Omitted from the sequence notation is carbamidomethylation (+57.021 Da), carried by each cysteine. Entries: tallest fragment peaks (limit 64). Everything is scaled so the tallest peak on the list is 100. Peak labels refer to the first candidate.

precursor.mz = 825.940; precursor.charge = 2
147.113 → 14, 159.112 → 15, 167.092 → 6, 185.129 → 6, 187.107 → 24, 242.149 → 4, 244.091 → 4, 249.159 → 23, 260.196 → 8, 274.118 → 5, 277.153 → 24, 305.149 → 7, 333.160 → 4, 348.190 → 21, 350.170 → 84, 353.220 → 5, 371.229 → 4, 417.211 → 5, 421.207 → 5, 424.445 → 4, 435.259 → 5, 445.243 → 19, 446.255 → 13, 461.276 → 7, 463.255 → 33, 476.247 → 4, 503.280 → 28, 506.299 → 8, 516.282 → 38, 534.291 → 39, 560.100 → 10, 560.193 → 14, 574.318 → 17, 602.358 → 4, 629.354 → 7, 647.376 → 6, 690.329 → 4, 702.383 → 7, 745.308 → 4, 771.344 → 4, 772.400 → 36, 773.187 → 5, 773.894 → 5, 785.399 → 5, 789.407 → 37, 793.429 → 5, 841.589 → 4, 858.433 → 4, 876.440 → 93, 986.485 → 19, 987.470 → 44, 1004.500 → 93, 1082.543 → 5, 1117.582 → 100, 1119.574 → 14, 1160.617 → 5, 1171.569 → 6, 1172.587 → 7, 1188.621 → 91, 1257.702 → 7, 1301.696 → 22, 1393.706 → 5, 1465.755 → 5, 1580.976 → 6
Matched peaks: 147.113: y1 | 159.112: a2 | 185.129: int(LA) | 187.107: b2 | 242.149: int(IQ) | 244.091: int(GGE) | 249.159: int(YL-CO) | 260.196: y2 | 277.153: int(YL) | 348.190: int(YLA) | 350.170: b3 | 371.229: y3-H2O | 435.259: a4 | 445.243: b4-H2O | 446.255: y4 | 461.276: int(YLAI) | 463.255: b4 | 503.280: y5 | 506.299: a5 | 516.282: b5-H2O | 534.291: b5 | 574.318: y6 | 647.376: b6 | 702.383: y7 | 789.407: y8 | 858.433: y9-H2O | 876.440: y9 | 986.485: y10-H2O | 987.470: y10-NH3 | 1004.500: y10 | 1117.582: y11 | 1188.621: y12 | 1301.696: y13
Top hit: SVYLAIQSSQAGGELK, very high
PTMs: none
Calculated mass: 1649.8625 Da
Share of listed intensity explained: 82%
Cleavages seen: 13 of 15
Organism: Homo sapiens
Order not fixed by the main ion series: S1-V2, G13-E14

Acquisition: The analysed material came from Homo sapiens. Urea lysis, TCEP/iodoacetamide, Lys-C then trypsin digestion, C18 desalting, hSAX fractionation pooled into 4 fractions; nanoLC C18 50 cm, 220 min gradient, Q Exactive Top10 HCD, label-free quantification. Sample details: strain: NB4; material: cells; medium: RPMI-1640; method: label-free nanoLC-MS/MS, Q Exactive, Top10 HCD. The fragmentation method was HCD.